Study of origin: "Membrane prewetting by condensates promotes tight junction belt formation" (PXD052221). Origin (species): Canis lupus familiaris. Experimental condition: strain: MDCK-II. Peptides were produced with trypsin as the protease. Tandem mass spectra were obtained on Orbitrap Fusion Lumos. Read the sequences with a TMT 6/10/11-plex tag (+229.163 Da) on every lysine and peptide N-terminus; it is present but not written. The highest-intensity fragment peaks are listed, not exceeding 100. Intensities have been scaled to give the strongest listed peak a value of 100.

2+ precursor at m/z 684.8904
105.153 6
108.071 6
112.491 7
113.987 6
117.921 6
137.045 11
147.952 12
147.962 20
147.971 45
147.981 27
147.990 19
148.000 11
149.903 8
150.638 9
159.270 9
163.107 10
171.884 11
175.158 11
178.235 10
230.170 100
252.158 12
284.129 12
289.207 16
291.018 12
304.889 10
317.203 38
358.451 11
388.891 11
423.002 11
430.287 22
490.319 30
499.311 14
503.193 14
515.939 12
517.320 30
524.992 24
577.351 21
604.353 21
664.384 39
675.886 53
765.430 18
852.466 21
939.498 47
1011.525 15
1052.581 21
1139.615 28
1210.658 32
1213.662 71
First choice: SLSSTSSGGK
Estimated probability: 99%
Not ruled out: -
Mods: only the fixed ones | Calculated mass: 1367.7662 Da | Intensity explained: 49% | Bonds covered: 7 of 9 | Measured neutral mass: 1367.766 Da
Fragment assignments:
m/z 230.170: cleaved tag
m/z 289.207: a1
m/z 317.203: b1
m/z 430.287: b2
m/z 490.319: y3
m/z 499.311: b3-H2O
m/z 517.320: b3
m/z 577.351: y4
m/z 604.353: b4
m/z 664.384: y5
m/z 675.886: prec-H2O(2+)
m/z 765.430: y6
m/z 852.466: y7
m/z 939.498: y8
m/z 1052.581: y9